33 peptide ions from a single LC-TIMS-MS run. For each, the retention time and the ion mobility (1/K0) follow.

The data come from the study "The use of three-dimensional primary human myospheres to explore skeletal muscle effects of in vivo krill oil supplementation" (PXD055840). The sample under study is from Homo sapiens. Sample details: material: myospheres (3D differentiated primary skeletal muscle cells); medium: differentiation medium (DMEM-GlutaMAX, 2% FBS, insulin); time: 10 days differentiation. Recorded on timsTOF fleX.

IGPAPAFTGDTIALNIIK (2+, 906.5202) RT 38.5 min; 1/K0 = 1.125
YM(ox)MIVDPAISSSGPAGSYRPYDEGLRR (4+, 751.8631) RT 28.2 min; 1/K0 = 0.965
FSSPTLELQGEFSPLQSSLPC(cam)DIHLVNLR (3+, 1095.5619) RT 40.7 min; 1/K0 = 1.089
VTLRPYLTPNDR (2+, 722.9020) RT 21.5 min; 1/K0 = 0.996
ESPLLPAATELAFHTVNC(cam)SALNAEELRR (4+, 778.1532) RT 37.5 min; 1/K0 = 1.020
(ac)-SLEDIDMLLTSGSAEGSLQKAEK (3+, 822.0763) RT 37.0 min; 1/K0 = 0.953
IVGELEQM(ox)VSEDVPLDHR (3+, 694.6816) RT 29.5 min; 1/K0 = 0.897
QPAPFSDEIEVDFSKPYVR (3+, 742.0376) RT 33.0 min; 1/K0 = 0.956
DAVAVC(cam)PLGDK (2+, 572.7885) RT 18.5 min; 1/K0 = 0.857
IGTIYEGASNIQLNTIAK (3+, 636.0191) RT 30.7 min; 1/K0 = 0.856
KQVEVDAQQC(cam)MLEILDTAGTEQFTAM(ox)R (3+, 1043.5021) RT 38.8 min; 1/K0 = 1.043
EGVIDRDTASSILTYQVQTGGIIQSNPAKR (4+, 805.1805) RT 31.2 min; 1/K0 = 1.018
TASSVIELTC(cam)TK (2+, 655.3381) RT 22.5 min; 1/K0 = 0.909
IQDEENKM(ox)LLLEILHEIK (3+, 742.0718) RT 37.7 min; 1/K0 = 0.969
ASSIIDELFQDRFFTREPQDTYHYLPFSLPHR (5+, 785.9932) RT 40.3 min; 1/K0 = 0.953
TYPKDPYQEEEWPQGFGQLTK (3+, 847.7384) RT 30.7 min; 1/K0 = 0.923
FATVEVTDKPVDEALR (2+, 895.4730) RT 24.7 min; 1/K0 = 1.119
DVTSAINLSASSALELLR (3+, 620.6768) RT 32.7 min; 1/K0 = 0.924
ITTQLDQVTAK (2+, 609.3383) RT 18.6 min; 1/K0 = 0.891
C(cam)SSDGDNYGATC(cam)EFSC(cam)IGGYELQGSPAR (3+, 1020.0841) RT 31.1 min; 1/K0 = 0.991
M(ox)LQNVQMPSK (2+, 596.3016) RT 15.9 min; 1/K0 = 0.864
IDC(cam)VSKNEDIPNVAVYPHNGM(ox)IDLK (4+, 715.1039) RT 26.7 min; 1/K0 = 0.950
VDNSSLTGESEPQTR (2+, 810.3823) RT 11.7 min; 1/K0 = 0.981
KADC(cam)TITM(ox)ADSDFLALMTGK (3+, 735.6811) RT 37.5 min; 1/K0 = 0.963
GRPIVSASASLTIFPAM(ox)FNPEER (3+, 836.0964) RT 34.2 min; 1/K0 = 0.954
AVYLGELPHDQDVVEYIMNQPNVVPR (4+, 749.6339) RT 39.2 min; 1/K0 = 0.990
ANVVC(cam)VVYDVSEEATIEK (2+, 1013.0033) RT 36.4 min; 1/K0 = 1.185
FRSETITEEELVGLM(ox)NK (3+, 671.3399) RT 27.6 min; 1/K0 = 0.901
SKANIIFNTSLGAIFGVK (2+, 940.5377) RT 38.8 min; 1/K0 = 1.137
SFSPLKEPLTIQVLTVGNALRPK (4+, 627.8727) RT 37.1 min; 1/K0 = 0.920
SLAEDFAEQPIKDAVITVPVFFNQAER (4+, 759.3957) RT 41.7 min; 1/K0 = 0.994
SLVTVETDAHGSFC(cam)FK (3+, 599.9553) RT 27.8 min; 1/K0 = 0.894
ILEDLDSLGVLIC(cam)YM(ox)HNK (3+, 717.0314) RT 37.8 min; 1/K0 = 0.974